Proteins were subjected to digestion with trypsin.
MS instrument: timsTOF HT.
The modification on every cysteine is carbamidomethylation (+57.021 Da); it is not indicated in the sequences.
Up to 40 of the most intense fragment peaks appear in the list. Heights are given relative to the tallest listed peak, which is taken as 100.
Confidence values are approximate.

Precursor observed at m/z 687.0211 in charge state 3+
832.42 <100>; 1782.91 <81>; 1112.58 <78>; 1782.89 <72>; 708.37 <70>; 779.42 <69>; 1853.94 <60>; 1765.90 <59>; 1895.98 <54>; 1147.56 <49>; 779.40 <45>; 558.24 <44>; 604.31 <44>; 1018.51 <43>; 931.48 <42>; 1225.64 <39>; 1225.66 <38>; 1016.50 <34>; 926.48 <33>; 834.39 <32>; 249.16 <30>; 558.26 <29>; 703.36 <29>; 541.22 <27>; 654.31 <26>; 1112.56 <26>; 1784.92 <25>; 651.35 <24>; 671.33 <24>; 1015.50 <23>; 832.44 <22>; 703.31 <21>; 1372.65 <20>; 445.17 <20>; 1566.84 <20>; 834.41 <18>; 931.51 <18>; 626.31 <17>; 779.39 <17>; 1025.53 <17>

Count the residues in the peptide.
Length: 18 residues.

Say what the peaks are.
mz,ion
651.35,y5
708.37,y6
779.40,y7
926.48,y8
1025.53,y9
1112.58,y10
1225.66,y11
1566.84,y14
1782.89,y16
1895.98,y17
834.41,b7
1765.90,y16-NH3
703.31,b6-H2O
1016.50,b9-H2O
249.16,a2

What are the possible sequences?
YLSENNIISVFAGDFNKK (prob. 0.99)
Likely interfering peptide: NIESVEVIDGSGR (2+), giving y6 604.31, y8 832.42, y9 931.48, y11 1147.56